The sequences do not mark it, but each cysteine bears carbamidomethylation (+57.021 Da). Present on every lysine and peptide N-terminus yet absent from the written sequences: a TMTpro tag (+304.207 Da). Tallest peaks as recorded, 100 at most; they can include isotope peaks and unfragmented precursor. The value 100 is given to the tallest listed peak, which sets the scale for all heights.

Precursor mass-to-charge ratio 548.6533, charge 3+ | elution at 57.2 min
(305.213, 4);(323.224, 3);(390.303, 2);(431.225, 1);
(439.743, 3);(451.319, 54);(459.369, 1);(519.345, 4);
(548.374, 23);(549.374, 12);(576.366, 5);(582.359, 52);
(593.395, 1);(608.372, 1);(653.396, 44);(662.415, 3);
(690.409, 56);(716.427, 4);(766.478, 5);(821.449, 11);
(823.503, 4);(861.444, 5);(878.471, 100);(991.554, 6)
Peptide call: ITGNMGLAMK [almost certain, 99%]
Mods: only the fixed ones | Monoisotopic mass: 1642.9396 Da | Mass error: -0.9 ppm | Bond coverage: 8 of 9 | Precursor neutral mass: 1642.938 Da
Annotated peaks:
- 305.213: whole tag
- 390.303: a1
- 451.319: y1
- 519.345: b2
- 576.366: b3
- 582.359: y2
- 653.396: y3
- 662.415: a4
- 690.409: b4
- 766.478: y4
- 821.449: b5
- 823.503: y5
- 861.444: b6-NH3
- 878.471: b6
- 991.554: b7

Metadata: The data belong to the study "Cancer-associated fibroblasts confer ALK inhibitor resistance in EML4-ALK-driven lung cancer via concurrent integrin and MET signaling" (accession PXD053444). Source organism: Homo sapiens. The sample: run type: fraction series; extract: whole proteome (no phospho-enrichment); tmt channels: vehicle (DMSO) or ALK inhibitor (AL1), monoculture or coculture with fibroblasts, 4 replicates each; fraction: 02. Proteins were subjected to digestion with trypsin. The experiment used Q Exactive as its mass spectrometer.